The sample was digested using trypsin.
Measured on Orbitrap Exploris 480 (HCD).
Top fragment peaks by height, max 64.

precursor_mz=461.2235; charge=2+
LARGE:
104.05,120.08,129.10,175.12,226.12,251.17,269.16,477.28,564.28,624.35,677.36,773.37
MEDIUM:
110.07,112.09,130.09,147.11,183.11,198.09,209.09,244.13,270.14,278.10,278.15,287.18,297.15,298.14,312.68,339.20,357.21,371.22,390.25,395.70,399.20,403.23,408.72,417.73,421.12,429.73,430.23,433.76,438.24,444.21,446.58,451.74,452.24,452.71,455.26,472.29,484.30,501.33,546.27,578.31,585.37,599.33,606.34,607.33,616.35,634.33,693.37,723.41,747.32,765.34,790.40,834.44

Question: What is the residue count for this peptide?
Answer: 7 residues.

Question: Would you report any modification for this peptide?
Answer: Yes. The peptide carries the following: propionamide on C2.

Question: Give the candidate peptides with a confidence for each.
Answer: MC(pam)DIGRR - 0.90

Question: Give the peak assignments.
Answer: 175.12 y1+ +R, 501.33 y4+ +IGR, 251.17 y4++, 616.35 y5+ +D, 790.40 y6+ +C(pam), 395.70 y6++, 421.12 b3+ +MC(pam)D, 747.32 b6+ +IGR, 371.22 y3-NH3+, 484.30 y4-NH3+, 599.33 y5-NH3+, 773.37 y6-NH3+, 278.10 a2+, 452.71 prec-NH3++, 104.05 imm(M), 112.09 imm(R-NH3)

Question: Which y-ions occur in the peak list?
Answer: y1, y4, y5 and y6.

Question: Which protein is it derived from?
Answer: Class II aldolase/adducin family protein (Amuc_1829, B2UN36), residues 45 to 51.

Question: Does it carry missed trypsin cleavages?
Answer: Number missed: 1, directly after R6.